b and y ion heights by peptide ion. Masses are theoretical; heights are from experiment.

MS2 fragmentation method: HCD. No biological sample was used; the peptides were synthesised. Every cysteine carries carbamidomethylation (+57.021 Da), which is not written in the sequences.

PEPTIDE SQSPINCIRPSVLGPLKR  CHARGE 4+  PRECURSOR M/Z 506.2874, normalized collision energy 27
1. (175.1190 2%) y1
2. (216.0979 33%) b2
3. (257.1790 3%) y4(2+)
4. (285.6897 2%) y5(2+)
5. (303.1299 8%) b3
6. (342.2318 2%) y6(2+)
7. (483.8084 1%) y9(2+)
8. (503.9609 3%) y13(3+)
9. (513.3508 3%) y4
10. (541.6556 6%) y14(3+)
11. (561.8589 5%) y10(2+)
12. (570.3722 6%) y5
13. (574.0065 79%) y15(3+)
14. (603.0172 100%) y16(3+)
15. (618.4009 5%) y11(2+)
16. (683.4563 2%) y6
17. (698.4163 6%) y12(2+)
18. (755.4377 27%) y13(2+)
19. (811.9798 11%) y14(2+)
20. (966.6095 2%) y9

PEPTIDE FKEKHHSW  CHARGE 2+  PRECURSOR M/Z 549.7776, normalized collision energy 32
1. (205.0972 49%) y1
2. (276.1707 62%) b2
3. (292.1292 64%) y2
4. (405.2133 64%) b3
5. (429.1881 52%) y3
6. (447.7327 100%) b7(2+)
7. (476.2434 68%) y7(2+)
8. (823.3846 92%) y6

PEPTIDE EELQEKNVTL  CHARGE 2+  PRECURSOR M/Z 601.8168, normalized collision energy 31
1. (132.1019 38%) y1
2. (233.1496 100%) y2
3. (259.0925 73%) b2
4. (372.1765 15%) b3
5. (436.2114 6%) b7(2+)
6. (446.2609 2%) y4
7. (500.2351 10%) b4
8. (536.2695 7%) b9(2+)
9. (574.3559 18%) y5
10. (629.2777 10%) b5
11. (703.3985 24%) y6
12. (757.3727 11%) b6
13. (831.4570 18%) y7
14. (871.4156 32%) b7
15. (944.5411 16%) y8
16. (970.4840 30%) b8
17. (1071.5317 2%) b9

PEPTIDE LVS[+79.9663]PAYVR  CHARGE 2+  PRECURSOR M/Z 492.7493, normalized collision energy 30
1. (175.1190 9%) y1
2. (213.1598 23%) b2
3. (274.1874 6%) y2
4. (303.1739 23%) y5(2+)
5. (380.1581 17%) b3
6. (436.2073 4%) y7(2+)
7. (437.2507 22%) y3
8. (508.2878 22%) y4
9. (605.3406 100%) y5
10. (772.3389 30%) y6
11. (871.4073 3%) y7

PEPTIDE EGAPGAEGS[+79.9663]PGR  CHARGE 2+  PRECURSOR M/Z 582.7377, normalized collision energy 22
1. (187.0713 2%) b2
2. (258.1085 6%) b3
3. (329.1932 5%) y3
4. (355.1612 3%) b4
5. (454.1871 100%) y9(2+)
6. (483.2198 2%) b6
7. (489.7057 7%) y10(2+)
8. (553.2130 7%) y5
9. (612.2624 1%) b7
10. (682.2556 6%) y6
11. (753.2927 2%) y7
12. (810.3141 3%) y8
13. (907.3669 15%) y9